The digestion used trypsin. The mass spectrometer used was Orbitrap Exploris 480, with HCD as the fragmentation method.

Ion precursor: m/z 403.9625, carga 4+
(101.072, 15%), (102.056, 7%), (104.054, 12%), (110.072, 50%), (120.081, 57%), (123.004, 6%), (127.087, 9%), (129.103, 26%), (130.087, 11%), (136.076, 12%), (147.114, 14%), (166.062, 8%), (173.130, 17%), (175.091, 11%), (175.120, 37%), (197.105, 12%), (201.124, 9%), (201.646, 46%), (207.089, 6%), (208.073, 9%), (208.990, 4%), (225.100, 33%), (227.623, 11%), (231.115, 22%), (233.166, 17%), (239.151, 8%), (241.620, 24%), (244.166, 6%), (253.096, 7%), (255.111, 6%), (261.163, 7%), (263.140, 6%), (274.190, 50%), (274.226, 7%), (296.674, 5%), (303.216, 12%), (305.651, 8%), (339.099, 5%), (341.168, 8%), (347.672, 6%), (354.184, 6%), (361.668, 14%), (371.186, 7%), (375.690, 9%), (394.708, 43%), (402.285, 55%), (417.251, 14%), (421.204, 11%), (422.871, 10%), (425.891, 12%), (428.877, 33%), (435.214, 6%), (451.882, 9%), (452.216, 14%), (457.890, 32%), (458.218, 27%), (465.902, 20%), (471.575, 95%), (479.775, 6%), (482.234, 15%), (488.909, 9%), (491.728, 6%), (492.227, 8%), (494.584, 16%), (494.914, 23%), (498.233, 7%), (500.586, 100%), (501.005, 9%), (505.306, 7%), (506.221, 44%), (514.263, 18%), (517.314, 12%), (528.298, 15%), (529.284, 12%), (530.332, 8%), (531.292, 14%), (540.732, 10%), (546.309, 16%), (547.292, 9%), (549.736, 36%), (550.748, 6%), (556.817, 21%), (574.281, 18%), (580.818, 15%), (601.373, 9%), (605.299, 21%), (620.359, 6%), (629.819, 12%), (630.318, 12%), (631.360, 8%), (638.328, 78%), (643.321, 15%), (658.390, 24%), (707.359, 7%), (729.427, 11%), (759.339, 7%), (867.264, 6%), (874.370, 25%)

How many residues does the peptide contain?
Number of residues: 13.

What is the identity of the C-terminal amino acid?
Lysine, symbol K.

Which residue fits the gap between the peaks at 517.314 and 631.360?
A gap of 114.046 fits asparagine (N), residue mass 114.043.

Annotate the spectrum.
y1 147.114, y2 303.216, y3 402.285, y3^2 201.646, y4 517.314, y5 631.360, y9^2 580.818, y10^2 638.328, y10^3 425.891, y11^3 471.575, y12^3 500.586, y12^4 375.690, b2 201.124, y1-18 129.103, y1-17 130.087, y10-17^2 629.819, a2 173.130, internal DRPE 498.233, imm. E 102.056, imm. H 110.072, imm. F 120.081, y10-17^2+i 630.318

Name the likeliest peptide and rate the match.
ISHDRPEFNDVRK
Match confidence: 99%